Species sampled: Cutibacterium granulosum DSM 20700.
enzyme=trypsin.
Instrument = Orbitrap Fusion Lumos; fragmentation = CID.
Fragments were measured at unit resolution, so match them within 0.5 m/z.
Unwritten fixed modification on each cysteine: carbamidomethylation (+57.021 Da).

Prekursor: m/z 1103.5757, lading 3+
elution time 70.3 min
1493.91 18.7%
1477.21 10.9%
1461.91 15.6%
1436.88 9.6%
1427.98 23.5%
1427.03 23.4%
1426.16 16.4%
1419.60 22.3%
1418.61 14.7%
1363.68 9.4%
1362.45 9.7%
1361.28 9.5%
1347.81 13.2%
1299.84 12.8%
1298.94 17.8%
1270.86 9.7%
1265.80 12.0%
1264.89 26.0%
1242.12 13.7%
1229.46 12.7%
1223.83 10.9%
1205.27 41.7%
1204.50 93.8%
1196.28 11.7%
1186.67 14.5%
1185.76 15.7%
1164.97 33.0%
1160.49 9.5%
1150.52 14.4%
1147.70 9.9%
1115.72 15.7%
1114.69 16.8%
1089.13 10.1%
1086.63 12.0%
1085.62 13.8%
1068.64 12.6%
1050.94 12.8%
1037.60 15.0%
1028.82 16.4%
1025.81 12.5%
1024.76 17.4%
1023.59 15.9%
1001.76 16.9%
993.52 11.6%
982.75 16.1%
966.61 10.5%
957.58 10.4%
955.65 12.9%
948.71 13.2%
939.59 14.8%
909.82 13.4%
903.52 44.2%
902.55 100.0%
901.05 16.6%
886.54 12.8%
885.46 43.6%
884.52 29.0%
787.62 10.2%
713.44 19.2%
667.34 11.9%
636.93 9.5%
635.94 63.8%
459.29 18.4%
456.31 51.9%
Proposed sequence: ARLDQELIGNVSILVNSTDRPDQWEVQGR
Probability correct: 90%
PTMs: none
Chemical formula: C141H230N44O48
Theoretical neutral mass: 3307.6909 Da
Precursor mass error: +4.3 ppm
Matched intensity: 42%
Cleavages seen: 11 of 28
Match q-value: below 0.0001
Species: Cutibacterium granulosum
Neutral mass: 3307.705 Da
Fragment annotation: y4 459.29 | y7 902.55 | y9 1114.69 | y10++ 635.94 | y13++ 787.62 | y18++ 1050.94 | y21++ 1185.76 | y22++ 1242.12 | y23++ 1298.94 | b4 456.31 | b6 713.44 | b8 939.59 | b22++ 1204.50 | b24++ 1361.28 | y7-H2O 884.52 | b20-H2O++ 1089.13 | y7 isotope 903.52